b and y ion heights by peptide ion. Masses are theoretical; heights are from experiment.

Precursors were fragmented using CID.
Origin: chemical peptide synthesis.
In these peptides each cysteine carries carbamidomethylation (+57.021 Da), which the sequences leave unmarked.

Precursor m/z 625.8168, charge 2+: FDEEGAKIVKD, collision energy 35
989.494:100% <b9>
495.251:63% <b9(2+)>
730.446:44% <y7>
890.425:29% <b8>
262.140:28% <y2>
263.103:25% <b2>
859.488:23% <y8>
552.283:19% <y10(2+)>
602.387:16% <y5>
474.292:14% <y4>
361.208:13% <y3>
521.188:13% <b4>
392.145:12% <b3>
988.531:12% <y9>
559.298:10% <b10(2+)>
649.246:10% <b6>
673.424:8% <y6>
777.341:7% <b7>
1103.558:4% <y10>
365.727:3% <y7(2+)>
430.248:3% <y8(2+)>
578.209:2% <b5>

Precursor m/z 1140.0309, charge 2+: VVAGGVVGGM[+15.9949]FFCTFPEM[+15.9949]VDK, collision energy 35
734.339:100% <y6>
1545.723:54% <b15>
1697.701:50% <y14>
1040.963:34% <y19(2+)>
881.407:22% <y7>
1005.444:21% <y18(2+)>
1289.554:19% <y10>
1436.622:19% <y11>
1796.769:19% <y15>
982.455:17% <y8>
483.293:15% <b6>
1640.679:14% <y13>
582.361:11% <b7>
990.508:9% <b11>
1297.607:9% <b13>
1398.654:9% <b14>
898.888:8% <y15(2+)>
508.244:6% <y4>
843.439:6% <b10>
1583.658:5% <y12>
1642.776:5% <b16>
384.224:4% <b5>
976.933:4% <y17(2+)>
639.382:3% <b8>
948.422:3% <y16(2+)>
1771.818:3% <b17>
361.208:2% <y3>
696.404:2% <b9>
849.354:2% <y14(2+)>
1918.854:2% <b18>
637.286:1% <y5>
645.281:1% <y10(2+)>
1090.497:1% <y20(2+)>

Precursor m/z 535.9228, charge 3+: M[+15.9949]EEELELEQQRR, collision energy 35
665.341:100% <y10(2+)>
600.820:50% <y9(2+)>
479.757:28% <y7(2+)>
729.863:26% <y11(2+)>
415.236:22% <y6(2+)>
277.085:7% <b2>
406.128:7% <b3>
294.172:4% <y4(2+)>
358.694:4% <y5(2+)>

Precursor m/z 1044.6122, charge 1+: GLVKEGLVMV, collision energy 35
927.533:100% <b9>
796.493:87% <b8>
527.319:44% <b5>
697.424:26% <b7>
775.438:10% <y7>
398.276:4% <b4>
584.340:4% <b6>
874.507:3% <y8>
647.343:2% <y6>

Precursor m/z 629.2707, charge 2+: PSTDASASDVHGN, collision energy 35
786.338:100% <y8>
534.733:79% <b11(2+)>
699.306:71% <y7>
426.210:68% <y4>
563.244:68% <b12(2+)>
832.332:59% <b9>
857.375:59% <y9>
541.237:51% <y5>
401.167:46% <b4>
580.744:40% <y12(2+)>
1073.449:38% <y11>
327.141:35% <y3>
472.204:33% <b5>
972.402:33% <y10>
559.236:19% <b6>
931.400:19% <b10>
717.305:16% <b8>
1160.481:16% <y12>
537.228:11% <y11(2+)>
1068.459:6% <b11>
1125.481:6% <b12>
286.140:5% <b3>
185.092:2% <b2>
190.082:2% <y2>
393.672:2% <y8(2+)>

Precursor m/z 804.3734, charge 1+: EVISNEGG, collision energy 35
672.320:100% <b6>
463.178:44% <y5>
576.262:42% <y6>
729.341:22% <b7>
376.146:9% <y4>
543.277:7% <b5>
262.103:3% <y3>
342.202:3% <b3>
429.234:3% <b4>

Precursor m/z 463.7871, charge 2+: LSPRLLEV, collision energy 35
363.729:100% <y6(2+)>
726.451:90% <y6>
405.248:42% <b7(2+)>
680.445:36% <b6>
201.123:29% <b2>
809.488:26% <b7>
247.129:11% <y2>
567.361:6% <b5>
407.245:5% <y7(2+)>
813.483:4% <y7>
227.642:3% <b4(2+)>
340.726:2% <b6(2+)>
360.213:2% <y3>

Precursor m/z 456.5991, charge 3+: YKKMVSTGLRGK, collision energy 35
538.816:100% <y10(2+)>
530.341:57% <y5>
602.863:43% <y11(2+)>
474.768:23% <y9(2+)>
631.389:18% <y6>
292.166:17% <b2>
718.421:16% <y7>
360.235:12% <y3>
448.239:12% <b8(2+)>
359.714:11% <y7(2+)>
420.261:9% <b3>
611.342:9% <b11(2+)>
650.369:9% <b5>
948.530:8% <y9>
316.198:7% <y6(2+)>
409.248:7% <y8(2+)>
473.319:7% <y4>
325.688:6% <b5(2+)>
369.204:6% <b6(2+)>
817.489:6% <y8>
265.674:5% <y5(2+)>
419.728:4% <b7(2+)>
551.301:4% <b4>
582.832:4% <b10(2+)>
737.401:4% <b6>
237.163:3% <y4(2+)>
147.113:2% <y1>
180.621:2% <y3(2+)>
204.134:2% <y2>
276.154:2% <b4(2+)>
504.781:2% <b9(2+)>